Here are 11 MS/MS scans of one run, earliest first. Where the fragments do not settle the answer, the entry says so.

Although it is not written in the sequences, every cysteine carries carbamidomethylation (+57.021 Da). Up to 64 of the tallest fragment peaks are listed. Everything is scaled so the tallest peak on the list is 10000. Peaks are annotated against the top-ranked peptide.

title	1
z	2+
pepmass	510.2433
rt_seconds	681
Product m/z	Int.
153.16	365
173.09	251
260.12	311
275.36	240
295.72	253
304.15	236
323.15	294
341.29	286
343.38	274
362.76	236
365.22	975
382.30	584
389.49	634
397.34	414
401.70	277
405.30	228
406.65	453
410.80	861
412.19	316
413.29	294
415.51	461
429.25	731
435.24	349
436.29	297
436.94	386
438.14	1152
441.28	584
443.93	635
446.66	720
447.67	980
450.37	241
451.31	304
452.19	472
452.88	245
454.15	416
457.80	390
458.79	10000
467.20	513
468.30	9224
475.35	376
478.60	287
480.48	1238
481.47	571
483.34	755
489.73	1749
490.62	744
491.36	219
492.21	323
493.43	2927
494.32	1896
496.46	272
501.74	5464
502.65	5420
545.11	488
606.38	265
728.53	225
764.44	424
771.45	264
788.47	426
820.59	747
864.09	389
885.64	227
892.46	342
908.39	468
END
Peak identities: no assignments
Proposed sequence: no reliable match
Precursor neutral mass: 1018.472 Da

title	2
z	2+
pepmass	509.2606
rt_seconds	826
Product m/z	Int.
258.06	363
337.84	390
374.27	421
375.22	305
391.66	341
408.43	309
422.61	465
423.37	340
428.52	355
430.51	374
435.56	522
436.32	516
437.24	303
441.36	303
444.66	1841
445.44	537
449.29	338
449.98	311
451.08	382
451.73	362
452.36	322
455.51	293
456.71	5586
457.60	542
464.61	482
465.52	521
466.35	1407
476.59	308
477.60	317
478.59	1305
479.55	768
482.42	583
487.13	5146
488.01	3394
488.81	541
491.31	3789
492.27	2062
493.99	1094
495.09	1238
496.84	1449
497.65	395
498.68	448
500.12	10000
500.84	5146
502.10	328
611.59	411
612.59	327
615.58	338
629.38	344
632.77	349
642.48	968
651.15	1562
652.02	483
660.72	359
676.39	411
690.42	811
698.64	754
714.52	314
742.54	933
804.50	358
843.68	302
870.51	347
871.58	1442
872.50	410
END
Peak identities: no assignments
Proposed sequence: no confident match
Precursor neutral mass: 1016.507 Da

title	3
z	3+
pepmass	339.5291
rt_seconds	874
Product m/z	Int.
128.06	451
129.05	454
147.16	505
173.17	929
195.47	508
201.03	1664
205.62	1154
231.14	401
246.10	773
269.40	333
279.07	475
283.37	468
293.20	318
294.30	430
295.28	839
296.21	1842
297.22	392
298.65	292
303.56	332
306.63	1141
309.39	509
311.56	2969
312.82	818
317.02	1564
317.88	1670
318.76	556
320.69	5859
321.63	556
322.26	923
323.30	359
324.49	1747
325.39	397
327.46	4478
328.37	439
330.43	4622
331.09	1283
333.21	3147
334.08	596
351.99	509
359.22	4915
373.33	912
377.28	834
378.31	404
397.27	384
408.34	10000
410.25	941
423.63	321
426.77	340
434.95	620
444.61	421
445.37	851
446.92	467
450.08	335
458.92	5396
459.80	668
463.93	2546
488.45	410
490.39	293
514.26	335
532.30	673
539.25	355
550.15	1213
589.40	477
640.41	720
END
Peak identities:
147.16,y1 +K
246.10,y2 +V
359.22,y3 +I
488.45,y4 +E
589.40,y5 +T
295.28,y5++
373.33,y6++ +R
201.03,b2 +EA
410.25,b4-H2O
205.62,b4-H2O++
320.69,b6-H2O++
377.28,b7-H2O++
173.17,a2
Proposed sequence: EAARTEIVK (confidence 98%)
Calculated mass: 1015.5662 Da
Explained intensity: 25%
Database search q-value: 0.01
Precursor neutral mass: 1015.565 Da

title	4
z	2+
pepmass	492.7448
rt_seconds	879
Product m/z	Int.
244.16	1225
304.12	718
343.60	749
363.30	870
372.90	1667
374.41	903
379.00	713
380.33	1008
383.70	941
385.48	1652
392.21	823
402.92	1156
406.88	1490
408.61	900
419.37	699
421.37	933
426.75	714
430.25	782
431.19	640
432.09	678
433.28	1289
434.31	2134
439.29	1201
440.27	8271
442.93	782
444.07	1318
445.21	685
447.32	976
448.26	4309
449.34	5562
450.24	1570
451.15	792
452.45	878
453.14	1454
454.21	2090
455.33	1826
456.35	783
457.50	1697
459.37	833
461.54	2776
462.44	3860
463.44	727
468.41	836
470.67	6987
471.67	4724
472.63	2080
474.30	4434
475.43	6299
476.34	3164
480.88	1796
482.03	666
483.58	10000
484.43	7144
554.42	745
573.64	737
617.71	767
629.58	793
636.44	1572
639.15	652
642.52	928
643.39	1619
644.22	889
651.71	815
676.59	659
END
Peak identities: no assignments
Proposed sequence: not identified
Precursor neutral mass: 983.475 Da

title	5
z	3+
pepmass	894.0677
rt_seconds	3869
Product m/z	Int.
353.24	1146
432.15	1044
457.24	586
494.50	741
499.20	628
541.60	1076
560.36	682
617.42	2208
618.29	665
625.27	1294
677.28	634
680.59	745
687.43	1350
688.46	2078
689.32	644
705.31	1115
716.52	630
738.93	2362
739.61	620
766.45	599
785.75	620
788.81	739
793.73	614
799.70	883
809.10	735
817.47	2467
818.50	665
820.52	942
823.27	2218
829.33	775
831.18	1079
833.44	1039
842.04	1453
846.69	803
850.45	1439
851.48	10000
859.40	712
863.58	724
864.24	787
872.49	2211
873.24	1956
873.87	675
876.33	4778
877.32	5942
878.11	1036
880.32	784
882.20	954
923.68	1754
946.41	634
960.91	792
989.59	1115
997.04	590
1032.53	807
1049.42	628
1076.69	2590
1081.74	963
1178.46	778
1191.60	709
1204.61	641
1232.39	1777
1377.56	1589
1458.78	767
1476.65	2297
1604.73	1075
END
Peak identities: no assignments
Proposed sequence: not identified
Precursor neutral mass: 2679.181 Da

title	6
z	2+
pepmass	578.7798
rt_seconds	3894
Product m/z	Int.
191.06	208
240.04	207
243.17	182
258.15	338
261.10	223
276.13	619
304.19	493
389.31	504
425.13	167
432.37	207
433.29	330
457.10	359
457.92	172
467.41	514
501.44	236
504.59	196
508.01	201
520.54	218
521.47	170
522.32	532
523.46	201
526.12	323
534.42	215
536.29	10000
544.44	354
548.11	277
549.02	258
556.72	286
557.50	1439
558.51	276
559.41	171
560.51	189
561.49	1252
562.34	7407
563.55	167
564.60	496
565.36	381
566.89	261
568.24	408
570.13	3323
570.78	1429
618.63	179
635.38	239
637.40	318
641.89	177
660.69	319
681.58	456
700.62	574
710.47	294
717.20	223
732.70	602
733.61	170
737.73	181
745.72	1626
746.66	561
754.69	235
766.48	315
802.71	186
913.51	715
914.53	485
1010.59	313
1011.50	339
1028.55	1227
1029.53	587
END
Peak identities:
276.13,y2 +EK
522.32,y4 +VF
637.40,y5 +D
766.48,y6 +E
913.51,y7 +F
1028.55,y8 +D
635.38,b5
258.15,y2-H2O
1011.50,y8-NH3
570.13,parent-H2O++
523.46,y4 isotope
914.53,y7 isotope
1029.53,y8 isotope
Proposed sequence: KDFEDVFEK (confidence 95%)
Calculated mass: 1155.5448 Da
Explained intensity: 20%
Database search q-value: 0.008
Precursor neutral mass: 1155.545 Da

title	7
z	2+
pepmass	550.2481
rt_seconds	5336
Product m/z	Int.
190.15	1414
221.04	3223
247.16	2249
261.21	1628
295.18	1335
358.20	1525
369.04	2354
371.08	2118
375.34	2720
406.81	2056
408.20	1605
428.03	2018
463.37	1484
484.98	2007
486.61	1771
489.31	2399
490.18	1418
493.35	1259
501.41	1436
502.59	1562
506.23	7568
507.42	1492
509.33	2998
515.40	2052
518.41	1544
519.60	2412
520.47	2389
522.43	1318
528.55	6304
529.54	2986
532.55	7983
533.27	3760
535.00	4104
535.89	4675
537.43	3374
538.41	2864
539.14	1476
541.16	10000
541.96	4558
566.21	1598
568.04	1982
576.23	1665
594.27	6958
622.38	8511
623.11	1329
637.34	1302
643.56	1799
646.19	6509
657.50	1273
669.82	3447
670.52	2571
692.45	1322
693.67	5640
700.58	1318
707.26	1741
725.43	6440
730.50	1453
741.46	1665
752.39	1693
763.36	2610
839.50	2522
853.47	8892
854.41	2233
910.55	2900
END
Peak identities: no assignments
Proposed sequence: none found
Precursor neutral mass: 1098.482 Da

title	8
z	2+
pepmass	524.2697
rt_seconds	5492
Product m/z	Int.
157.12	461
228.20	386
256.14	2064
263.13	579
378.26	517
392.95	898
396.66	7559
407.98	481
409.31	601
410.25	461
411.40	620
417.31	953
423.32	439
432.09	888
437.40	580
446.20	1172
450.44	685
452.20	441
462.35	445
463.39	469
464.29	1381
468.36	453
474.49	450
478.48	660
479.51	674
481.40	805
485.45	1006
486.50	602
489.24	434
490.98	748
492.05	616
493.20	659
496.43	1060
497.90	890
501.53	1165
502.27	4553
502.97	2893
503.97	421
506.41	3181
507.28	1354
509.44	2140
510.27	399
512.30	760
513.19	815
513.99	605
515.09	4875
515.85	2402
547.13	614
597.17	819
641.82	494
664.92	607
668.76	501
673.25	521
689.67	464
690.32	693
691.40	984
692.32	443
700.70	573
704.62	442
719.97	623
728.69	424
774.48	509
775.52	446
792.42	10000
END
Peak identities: no assignments
Proposed sequence: none found
Precursor neutral mass: 1046.525 Da

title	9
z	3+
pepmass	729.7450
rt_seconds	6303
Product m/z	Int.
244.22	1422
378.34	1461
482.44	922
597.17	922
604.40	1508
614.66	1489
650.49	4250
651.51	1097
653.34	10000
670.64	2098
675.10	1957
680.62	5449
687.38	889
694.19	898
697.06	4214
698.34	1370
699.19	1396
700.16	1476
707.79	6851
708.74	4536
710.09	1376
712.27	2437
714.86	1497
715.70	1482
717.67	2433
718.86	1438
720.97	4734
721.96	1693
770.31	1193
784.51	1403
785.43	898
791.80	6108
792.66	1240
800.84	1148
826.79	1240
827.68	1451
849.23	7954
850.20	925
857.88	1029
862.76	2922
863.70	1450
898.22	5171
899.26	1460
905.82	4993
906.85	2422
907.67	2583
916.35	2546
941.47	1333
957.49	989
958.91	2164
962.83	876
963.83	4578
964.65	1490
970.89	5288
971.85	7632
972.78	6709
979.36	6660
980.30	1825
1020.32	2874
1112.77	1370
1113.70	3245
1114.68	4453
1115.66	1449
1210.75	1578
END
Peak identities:
244.22,y2 +PK
1113.70,y10
614.66,y11++ +N
791.80,y14++ +KPE
849.23,y15++ +D
905.82,y16++ +I
979.36,y17++ +F
653.34,y17+++
697.06,y18+++ +M
378.34,b3 +VMF
916.35,b16++
Proposed sequence: VMFIDKPENLSRVITSIPK (confidence 95%)
Calculated mass: 2186.2133 Da
Explained intensity: 29%
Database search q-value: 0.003
Precursor neutral mass: 2186.213 Da

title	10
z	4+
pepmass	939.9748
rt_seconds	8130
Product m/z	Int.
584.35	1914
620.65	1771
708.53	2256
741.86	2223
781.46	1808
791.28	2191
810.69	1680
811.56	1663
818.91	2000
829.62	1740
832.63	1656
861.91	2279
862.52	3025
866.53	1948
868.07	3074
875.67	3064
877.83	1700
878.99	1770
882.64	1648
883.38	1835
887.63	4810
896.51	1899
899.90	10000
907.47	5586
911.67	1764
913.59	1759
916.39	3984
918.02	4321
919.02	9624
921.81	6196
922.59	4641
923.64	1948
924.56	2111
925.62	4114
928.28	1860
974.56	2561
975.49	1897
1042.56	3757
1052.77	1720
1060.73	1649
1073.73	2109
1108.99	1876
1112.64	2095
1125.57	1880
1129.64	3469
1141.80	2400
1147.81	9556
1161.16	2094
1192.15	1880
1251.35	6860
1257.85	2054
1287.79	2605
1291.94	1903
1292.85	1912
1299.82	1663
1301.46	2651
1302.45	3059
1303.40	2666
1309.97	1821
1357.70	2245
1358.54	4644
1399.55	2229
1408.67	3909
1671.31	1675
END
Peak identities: no assignments
Proposed sequence: unassigned
Precursor neutral mass: 3755.870 Da

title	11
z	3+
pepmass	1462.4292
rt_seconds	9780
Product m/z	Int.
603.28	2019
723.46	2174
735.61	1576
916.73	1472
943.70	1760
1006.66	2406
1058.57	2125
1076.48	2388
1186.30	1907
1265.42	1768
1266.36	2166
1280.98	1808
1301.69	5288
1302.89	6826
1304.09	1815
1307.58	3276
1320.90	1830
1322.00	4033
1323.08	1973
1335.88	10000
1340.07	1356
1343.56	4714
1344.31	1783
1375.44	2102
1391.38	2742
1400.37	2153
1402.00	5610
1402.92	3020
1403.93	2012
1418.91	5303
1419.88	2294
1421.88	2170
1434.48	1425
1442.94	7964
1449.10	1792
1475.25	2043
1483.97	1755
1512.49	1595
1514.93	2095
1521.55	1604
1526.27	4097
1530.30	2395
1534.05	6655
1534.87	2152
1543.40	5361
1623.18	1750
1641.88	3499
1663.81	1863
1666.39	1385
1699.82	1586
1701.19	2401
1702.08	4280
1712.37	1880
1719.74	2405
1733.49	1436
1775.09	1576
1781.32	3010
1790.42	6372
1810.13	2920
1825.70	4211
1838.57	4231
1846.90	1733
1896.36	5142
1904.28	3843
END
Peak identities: no assignments
Proposed sequence: none found
Precursor neutral mass: 4384.266 Da

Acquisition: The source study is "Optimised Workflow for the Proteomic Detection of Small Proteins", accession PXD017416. Sample from Bacillus subtilis subsp. subtilis str. 168. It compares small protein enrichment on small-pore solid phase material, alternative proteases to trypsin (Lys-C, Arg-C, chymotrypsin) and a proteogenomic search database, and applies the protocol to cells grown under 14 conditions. Cells sonicated; optional small-protein enrichment on 8.5 nm pore styrene-divinylbenzene resin; TCEP/iodoacetamide; digestion with trypsin, Lys-C or Arg-C (RapiGest in main experiment); C18 tips; nanoLC C18 20 cm; top20 CID on Orbitrap Elite or top10 HCD on Q Exactive. Sample details: strain: 168 trp+; material: cells; extract: Lys-C digest; method: LTQ Orbitrap Elite, CID. Protease: trypsin. The data were collected using CID fragmentation. Low-resolution MS/MS; allow 0.5 m/z on fragment masses.